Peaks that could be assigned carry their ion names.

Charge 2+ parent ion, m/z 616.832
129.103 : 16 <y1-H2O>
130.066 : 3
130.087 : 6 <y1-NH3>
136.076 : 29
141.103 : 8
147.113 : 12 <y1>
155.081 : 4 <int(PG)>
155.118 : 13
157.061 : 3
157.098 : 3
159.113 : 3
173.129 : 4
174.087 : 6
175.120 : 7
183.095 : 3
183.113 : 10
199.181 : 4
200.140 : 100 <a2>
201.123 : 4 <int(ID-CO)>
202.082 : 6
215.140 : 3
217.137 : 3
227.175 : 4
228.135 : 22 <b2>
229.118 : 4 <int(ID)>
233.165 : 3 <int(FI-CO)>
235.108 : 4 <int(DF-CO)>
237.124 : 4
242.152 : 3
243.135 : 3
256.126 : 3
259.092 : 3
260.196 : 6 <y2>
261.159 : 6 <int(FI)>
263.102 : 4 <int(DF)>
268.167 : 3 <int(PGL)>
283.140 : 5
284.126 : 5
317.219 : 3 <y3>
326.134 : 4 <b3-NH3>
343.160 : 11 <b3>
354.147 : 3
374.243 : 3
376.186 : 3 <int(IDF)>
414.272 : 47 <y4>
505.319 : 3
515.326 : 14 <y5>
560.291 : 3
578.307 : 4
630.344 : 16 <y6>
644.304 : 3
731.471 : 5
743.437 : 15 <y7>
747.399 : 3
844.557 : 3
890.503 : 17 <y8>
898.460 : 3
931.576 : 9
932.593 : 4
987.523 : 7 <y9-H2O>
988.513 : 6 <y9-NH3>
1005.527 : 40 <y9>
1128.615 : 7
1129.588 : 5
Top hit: NIDFIDTPGLK
Reliability: confident, 99%
Competing matches: none found
Modified residues: none; Molecular formula: C56H89N13O18; Theoretical neutral mass: 1231.6449 Da; Intensity explained: 66%; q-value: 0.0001; Residues whose order the peaks leave open: N1-I2

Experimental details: Experimental condition: organism: Plasmodium falciparum; strain: NF54; extract: streptavidin pull-down of biotinylated proteins; method: nanoLC-MS/MS Orbitrap Exploris 480 DDA positive mode. Digestion protease: trypsin. Fragmentation technique: HCD.